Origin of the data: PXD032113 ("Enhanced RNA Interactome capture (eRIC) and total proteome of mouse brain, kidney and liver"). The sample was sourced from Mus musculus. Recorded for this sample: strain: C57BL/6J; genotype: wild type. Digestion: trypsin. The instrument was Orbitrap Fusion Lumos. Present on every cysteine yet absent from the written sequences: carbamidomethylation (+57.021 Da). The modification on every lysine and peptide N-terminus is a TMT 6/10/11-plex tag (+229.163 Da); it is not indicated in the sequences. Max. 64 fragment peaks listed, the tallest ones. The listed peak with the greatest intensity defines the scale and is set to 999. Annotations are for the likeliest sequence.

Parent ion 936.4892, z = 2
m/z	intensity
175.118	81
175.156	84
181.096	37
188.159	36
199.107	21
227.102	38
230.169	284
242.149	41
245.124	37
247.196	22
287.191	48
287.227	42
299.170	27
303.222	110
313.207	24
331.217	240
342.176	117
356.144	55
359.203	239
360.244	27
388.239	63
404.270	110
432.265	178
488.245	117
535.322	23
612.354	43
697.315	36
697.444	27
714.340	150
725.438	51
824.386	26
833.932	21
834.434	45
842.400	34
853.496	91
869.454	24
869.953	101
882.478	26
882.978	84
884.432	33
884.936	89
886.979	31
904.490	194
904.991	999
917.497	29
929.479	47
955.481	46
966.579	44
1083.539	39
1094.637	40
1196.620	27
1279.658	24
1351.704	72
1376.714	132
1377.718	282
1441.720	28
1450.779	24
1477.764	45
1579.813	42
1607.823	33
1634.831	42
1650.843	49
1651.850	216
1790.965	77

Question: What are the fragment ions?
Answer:
| m/z | ion |
|---|---|
| 175.12 | y1 +R |
| 359.20 | y3 +PS |
| 488.25 | y4 +E |
| 714.34 | y6 +PE |
| 842.40 | y7 +Q |
| 955.48 | y8 +L |
| 1083.54 | y9 +Q |
| 1196.62 | y10 +L |
| 331.22 | b1 +T |
| 432.27 | b2 +T |
| 917.50 | b6 |
| 245.12 | y2-NH3 |
| 342.18 | y3-NH3 |
| 697.32 | y6-NH3 |
| 824.39 | y7-H2O |
| 1279.66 | y11-CH4SO |
| 1376.71 | y12-CH4SO |
| 1477.76 | y13-CH4SO |
| 612.35 | b4-CH4SO |
| 725.44 | b5-CH4SO |
| 853.50 | b6-CH4SO |
| 966.58 | b7-CH4SO |
| 1094.64 | b8-CH4SO |
| 303.22 | a1 |
| 404.27 | a2 |
| 904.49 | precursor-CH4SO++ |
| 356.14 | internal PEE |
| 230.17 | tag ion |

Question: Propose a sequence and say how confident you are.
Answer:
#1 TTPM(ox)LQLQPEEPSR, firm

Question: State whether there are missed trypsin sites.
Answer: Missed cleavages: none.